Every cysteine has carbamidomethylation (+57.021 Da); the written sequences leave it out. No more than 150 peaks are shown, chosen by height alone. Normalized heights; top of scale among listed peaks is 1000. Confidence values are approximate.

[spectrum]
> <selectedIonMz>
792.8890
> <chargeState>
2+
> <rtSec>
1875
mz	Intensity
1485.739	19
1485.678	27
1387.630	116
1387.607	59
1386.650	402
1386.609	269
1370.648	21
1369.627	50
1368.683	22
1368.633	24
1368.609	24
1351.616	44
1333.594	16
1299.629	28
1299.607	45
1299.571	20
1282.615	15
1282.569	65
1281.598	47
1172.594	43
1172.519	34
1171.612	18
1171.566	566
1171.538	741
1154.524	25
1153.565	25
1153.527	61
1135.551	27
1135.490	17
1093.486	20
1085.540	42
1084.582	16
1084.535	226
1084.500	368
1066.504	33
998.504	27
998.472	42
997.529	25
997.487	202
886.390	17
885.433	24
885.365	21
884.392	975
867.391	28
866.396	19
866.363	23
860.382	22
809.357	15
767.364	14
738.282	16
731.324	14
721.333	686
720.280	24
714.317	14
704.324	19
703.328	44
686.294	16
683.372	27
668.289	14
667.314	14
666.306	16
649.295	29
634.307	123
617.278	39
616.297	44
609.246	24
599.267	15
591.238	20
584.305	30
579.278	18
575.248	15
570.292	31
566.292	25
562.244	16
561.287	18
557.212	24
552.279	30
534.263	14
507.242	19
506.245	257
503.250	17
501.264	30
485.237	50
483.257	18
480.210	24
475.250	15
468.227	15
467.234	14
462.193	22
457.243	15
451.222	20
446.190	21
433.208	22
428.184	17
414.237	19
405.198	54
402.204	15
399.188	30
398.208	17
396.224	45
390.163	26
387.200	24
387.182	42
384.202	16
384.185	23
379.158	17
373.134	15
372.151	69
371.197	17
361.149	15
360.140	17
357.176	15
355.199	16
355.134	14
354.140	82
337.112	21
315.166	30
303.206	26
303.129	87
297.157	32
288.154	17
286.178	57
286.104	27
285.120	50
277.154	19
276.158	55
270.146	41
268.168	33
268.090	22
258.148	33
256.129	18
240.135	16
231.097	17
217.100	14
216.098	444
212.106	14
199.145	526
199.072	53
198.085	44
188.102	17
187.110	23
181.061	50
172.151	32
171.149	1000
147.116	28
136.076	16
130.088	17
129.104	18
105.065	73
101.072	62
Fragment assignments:
- y2, 276.158
- y3, 405.198
- y4, 506.245
- y5, 634.307
- y6, 721.333
- y7, 884.392
- y8, 997.487
- y9, 1084.500
- y10, 1171.538
- y11, 1299.607
- y12, 1386.650
- y13, 1485.678
- b2, 199.145
- b3, 286.178
- b4, 414.237
- b5, 501.264
- y1-H2O, 129.104
- y1-NH3, 130.088
- y2-H2O, 258.148
- y3-H2O, 387.182
- y5-H2O, 616.297
- y5-NH3, 617.278
- y6-H2O, 703.328
- y7-H2O, 866.396
- y9-H2O, 1066.504
- y10-H2O, 1153.527
- y11-H2O, 1281.598
- y11-NH3, 1282.569
- y12-H2O, 1368.633
- y12-NH3, 1369.627
- b3-H2O, 268.168
- b4-H2O, 396.224
- b5-H2O, 483.257
- b6-H2O, 570.292
- b7-H2O, 683.372
- a2, 171.149
- SQ-CO internal, 188.102
- SQ-H2O internal, 198.085
- SQ internal, 216.098
- TE internal, 231.097
- SSI-H2O internal, 270.146
- IY internal, 277.154
- SQS-H2O internal, 285.120
- SSI internal, 288.154
- VSQ-H2O internal, 297.157
- SQS internal, 303.129
- VSQ internal, 315.166
- TEE internal, 360.140
- YSQ-H2O internal, 361.149
- YSQ internal, 379.158
- SQSS internal, 390.163
- SQTE internal, 446.190
- SSIY internal, 451.222
- YSQT internal, 480.210
- immonium Q, 101.072
- immonium Y, 136.076
- a2 iso1, 172.151
- SQ internal iso1, 217.100
- y6-H2O iso1, 704.324
- y10-H2O iso1, 1154.524
Hits:
1) VVSQSSIYSQTEEK - 99%
PTMs: none
Elemental formula: C67H109N17O27
Theoretical neutral mass: 1583.7679 Da
Intensity explained: 69%
Protein: Semenogelin I isoform a preproprotein (SEMG1, A4K2P2)
Measured neutral mass: 1583.763 Da

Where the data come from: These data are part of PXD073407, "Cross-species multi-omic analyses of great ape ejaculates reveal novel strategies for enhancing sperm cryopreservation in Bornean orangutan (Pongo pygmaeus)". The study's record names Pan troglodytes and Pongo pygmaeus. The sample: material: seminal plasma. Digestion enzyme: trypsin. Analysis was carried out on Orbitrap Fusion.